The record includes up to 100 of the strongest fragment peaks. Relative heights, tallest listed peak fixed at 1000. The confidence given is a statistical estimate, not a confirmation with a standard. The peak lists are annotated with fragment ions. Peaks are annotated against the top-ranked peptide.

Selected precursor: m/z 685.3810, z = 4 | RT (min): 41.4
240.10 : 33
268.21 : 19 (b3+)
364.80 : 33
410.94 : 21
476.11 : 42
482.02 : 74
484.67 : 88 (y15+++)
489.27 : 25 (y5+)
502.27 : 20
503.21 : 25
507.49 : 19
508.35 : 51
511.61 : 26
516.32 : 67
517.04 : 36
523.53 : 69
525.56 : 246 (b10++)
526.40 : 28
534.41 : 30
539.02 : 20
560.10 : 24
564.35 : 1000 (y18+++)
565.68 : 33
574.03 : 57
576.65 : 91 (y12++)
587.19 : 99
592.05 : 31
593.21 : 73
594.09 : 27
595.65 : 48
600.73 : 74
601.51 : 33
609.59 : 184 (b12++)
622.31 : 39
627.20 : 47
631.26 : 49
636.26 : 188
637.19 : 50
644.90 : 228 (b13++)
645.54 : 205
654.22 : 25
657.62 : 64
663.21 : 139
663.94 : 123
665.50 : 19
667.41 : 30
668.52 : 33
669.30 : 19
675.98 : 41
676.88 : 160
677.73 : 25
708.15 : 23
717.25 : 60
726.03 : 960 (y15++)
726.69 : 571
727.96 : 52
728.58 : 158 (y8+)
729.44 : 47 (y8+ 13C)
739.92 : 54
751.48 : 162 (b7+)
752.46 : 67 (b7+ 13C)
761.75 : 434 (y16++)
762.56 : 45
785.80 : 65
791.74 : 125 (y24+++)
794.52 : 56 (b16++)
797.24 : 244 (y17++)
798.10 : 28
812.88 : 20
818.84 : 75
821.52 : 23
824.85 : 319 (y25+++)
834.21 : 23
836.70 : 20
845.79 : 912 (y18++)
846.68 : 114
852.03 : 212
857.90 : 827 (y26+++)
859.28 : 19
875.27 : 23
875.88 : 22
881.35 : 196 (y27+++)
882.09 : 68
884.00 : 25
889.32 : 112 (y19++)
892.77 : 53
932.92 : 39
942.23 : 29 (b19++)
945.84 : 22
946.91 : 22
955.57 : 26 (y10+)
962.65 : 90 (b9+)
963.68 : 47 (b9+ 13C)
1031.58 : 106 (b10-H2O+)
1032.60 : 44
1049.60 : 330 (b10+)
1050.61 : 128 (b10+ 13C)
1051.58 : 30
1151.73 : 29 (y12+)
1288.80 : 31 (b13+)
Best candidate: PAVVRPMPNSPAAPTTPVVKPAAPSTGK
Confidence: firm, 99%
Could also be: none in contention
Formula: C122H204N34O35S; Calculated mass: 2737.4949 Da; Error: -0.0 ppm; Share of listed intensity explained: 64%; Cleavages seen: 15 of 27; Protein match: Biotin/lipoyl-binding protein (PO127_24685, A0AAP3SLP3); Protein's organism: Bacteroides thetaiotaomicron

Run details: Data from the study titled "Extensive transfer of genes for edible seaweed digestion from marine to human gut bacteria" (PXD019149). The analysed material came from Bacteroides thetaiotaomicron. Bacteroides thetaiotaomicron strain 3731 was grown on seaweed-derived carrageenan or galactose as the sole carbon source, in triplicate. Soluble, secreted and membrane proteomes were enriched and analysed by LC-MS/MS to find proteins used in seaweed polysaccharide degradation. Digest: trypsin. MS instrument: LTQ Orbitrap Classic | fragmentation: CID. MS2 resolution: low (0.5 m/z tolerance).